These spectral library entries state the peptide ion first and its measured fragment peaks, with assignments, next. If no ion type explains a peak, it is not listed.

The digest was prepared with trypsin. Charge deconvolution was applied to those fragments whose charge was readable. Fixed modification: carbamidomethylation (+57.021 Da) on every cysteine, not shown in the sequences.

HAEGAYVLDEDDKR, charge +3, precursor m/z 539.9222
102.055	9.3 <immonium E>
110.071	48.8 <immonium H>
136.076	62.6 <immonium Y>
175.119	35.2 <y1>
209.103	15.8 <b2>
303.214	53.2 <y2>
418.244	9.0 <y3>
438.207	6.4 <a5>
466.200	45.1 <b5>
533.271	11.8 <y4>
601.271	20.6 <a6>
629.267	100.0 <b6>
662.311	35.1 <y5>
700.343	13.6 <a7>
728.335	61.4 <b7>
777.336	89.6 <y6>
890.419	76.8 <y7>
989.489	15.7 <y8>
ID confidence: very strong